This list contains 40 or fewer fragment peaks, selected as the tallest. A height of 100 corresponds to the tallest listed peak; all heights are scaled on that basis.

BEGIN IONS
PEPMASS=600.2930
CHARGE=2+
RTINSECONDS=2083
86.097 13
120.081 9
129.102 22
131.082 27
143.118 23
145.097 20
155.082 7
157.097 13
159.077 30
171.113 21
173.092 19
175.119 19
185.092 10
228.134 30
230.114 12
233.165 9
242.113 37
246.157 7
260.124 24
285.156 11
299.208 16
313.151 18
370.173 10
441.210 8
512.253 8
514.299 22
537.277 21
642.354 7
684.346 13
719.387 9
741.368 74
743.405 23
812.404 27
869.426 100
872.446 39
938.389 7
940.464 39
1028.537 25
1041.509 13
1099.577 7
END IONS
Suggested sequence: SATAGAGFYQAR
Est. probability: 99%
Runners-up: none
Calculated mass: 1198.5731 Da
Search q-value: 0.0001
Residues the ladder does not order: S1-A2, Y9-Q10
Marked peaks: 120.081 F immonium | 131.082 a2 | 145.097 AT-CO internal | 155.082 AT-H2O internal | 159.077 b2 | 173.092 AT internal | 175.119 y1 | 230.114 TAG internal | 242.113 b3-H2O | 246.157 y2 | 260.124 b3 | 313.151 b4-H2O | 370.173 b5-H2O | 441.210 b6-H2O | 512.253 y10-H2O++ | 537.277 y4 | 684.346 y5 | 741.368 y6 | 812.404 y7 | 869.426 y8 | 940.464 y9 | 1041.509 y10

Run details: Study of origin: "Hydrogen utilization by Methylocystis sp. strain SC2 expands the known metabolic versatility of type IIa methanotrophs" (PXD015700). Sampled organism(s): Methylocystis hydrogenophila. Conditions of this sample: strain: SC2; material: cells. Digested with trypsin. Spectra were acquired on Q Exactive.